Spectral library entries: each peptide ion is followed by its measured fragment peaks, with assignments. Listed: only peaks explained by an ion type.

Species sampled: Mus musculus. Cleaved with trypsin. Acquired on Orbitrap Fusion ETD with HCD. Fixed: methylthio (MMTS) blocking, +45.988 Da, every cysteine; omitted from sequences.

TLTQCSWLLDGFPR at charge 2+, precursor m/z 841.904
120.081	19.4 = imm(F)
159.092	8.6 = imm(W)
175.119	12.8 = y1+
187.144	78.8 = a2+
197.129	4.1 = b2-H2O+
201.124	6.1 = LD-CO internal
212.104	7.1 = TQ-H2O internal
215.139	38.3 = b2+
229.120	4.1 = LD internal
230.114	31.1 = TQ internal
255.145	18.9 = y2-NH3+
272.172	31.5 = y2+
298.177	7.6 = b3-H2O+
316.188	7.2 = b3+
379.111	6.1 = TQC internal
387.202	4.3 = SWL internal
419.241	7.0 = y3+
426.236	6.0 = b4-H2O+
476.263	100.0 = y4+
591.290	39.9 = y5+
675.311	6.1 = y11-H2O++
704.374	59.5 = y6+
817.458	71.9 = y7+
1003.537	48.5 = y8+
1090.569	73.4 = y9+
1221.558	4.5 = y10-H2O+
1239.566	99.3 = y10+
1350.608	11.1 = y11-NH3+
1367.628	30.1 = y11+
1468.671	41.7 = y12+
Confidence in the match: almost certain

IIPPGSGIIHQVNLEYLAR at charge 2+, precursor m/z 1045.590
136.075	1.3 = imm(Y)
175.119	3.9 = y1+
199.180	5.3 = a2+
227.175	2.8 = b2+
412.222	1.3 = PGSGI internal
509.272	4.0 = PPGSGI internal
522.303	3.1 = y4+
594.359	1.2 = a7+
622.356	5.1 = b7+
835.455	6.2 = y15++
878.474	3.9 = y7+
883.984	10.1 = y16++
914.492	1.5 = b17-NH3++
914.988	1.9 = b17-NH3++ M+1
923.503	6.3 = y17-H2O++
924.003	8.8 = y17-NH3++
932.510	100.0 = y17++
977.539	4.3 = y8+
989.048	2.3 = y18++
1105.604	5.7 = y9+
1242.662	11.1 = y10+
1355.752	5.1 = y11+
1669.924	1.8 = y15+
1766.956	5.0 = y16+
1864.012	2.3 = y17+
Confidence in the match: almost certain

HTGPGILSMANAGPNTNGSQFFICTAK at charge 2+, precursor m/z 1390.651
129.102	16.9 = y1-H2O+
147.113	21.9 = y1+
239.116	31.4 = b2+
468.194	66.2 = y4+
535.299	32.4 = a6+
563.292	53.1 = b6+
581.283	53.9 = y5+
676.382	45.1 = b7+
728.349	63.2 = y6+
857.402	33.1 = y7-H2O+
875.414	33.0 = y7+
876.436	42.4 = b9-H2O+
894.456	35.8 = b9+
965.485	56.7 = b10+
1079.536	39.6 = b11+
1147.548	73.5 = y10+
1150.564	68.9 = b12+
1207.597	57.9 = b13+
1261.596	26.5 = y11+
1262.619	31.1 = y25-H2O++
1381.657	31.1 = precursor-H2O++
1382.166	100.0 = precursor-NH3++
1630.749	32.9 = y15+
1631.754	42.1 = y15+ M+1
Confidence in the match: almost certain

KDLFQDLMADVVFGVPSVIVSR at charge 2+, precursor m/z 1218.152
120.081	12.6 = imm(F)
175.118	13.4 = y1+
357.213	14.5 = b3+
361.217	13.8 = y3+
391.160	8.8 = FQD internal
632.342	13.3 = b5+
747.371	31.9 = b6+
757.459	100.0 = y7+
843.437	9.0 = b7-NH3+
860.460	18.5 = b7+
913.549	41.1 = y9+
991.487	13.9 = b8+
1060.614	47.5 = y10+
1159.685	31.0 = y11+
1160.691	37.5 = y11+ M+1
1177.569	15.8 = b10+
1258.752	26.9 = y12+
1259.760	34.1 = y12+ M+1
1276.635	9.3 = b11+
1277.649	10.3 = b11+ M+1
1373.780	28.2 = y13+
1374.779	35.4 = y13+ M+1
1444.816	31.0 = y14+
1445.822	54.1 = y14+ M+1
1575.865	23.3 = y15+
1576.867	40.6 = y15+ M+1
Confidence in the match: almost certain